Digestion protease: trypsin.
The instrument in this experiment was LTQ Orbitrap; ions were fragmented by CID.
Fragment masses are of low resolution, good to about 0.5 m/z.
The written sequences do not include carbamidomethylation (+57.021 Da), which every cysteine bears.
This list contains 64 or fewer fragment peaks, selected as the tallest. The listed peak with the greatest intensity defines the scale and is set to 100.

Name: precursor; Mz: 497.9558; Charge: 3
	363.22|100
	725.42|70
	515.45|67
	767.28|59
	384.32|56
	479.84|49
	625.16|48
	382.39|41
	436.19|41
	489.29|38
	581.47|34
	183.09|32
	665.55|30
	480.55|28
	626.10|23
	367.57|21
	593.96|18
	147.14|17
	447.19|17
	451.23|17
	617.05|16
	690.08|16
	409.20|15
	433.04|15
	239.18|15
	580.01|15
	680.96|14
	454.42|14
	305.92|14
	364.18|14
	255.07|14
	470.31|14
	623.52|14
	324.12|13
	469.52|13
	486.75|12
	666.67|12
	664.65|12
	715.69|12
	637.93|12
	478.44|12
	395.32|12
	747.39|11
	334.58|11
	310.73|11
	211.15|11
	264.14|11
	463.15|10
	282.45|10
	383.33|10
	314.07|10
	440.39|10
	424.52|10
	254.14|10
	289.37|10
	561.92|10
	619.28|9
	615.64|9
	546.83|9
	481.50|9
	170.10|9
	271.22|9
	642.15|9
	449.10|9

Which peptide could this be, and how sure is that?
RPEVVGEPLPLSAK (very high)

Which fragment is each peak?
y1 = 147.14 | b2 = 254.14 | y7 2+ = 363.22 | b7 2+ = 384.32 | b8 2+ = 433.04 | b9 2+ = 489.29 | y5 = 515.45 | b5 = 581.47 | b12 2+ = 637.93 | y7 = 725.42 | b7 = 767.28

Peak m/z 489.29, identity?
m/z: 489.29 | Ion: b9 2+ | Description: the first 9 residues (RPEVVGEPL), charge 2+

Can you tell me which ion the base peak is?
The ion observed at m/z 363.22 is y7 2+. It represents the last 7 residues (PLPLSAK), charge 2+.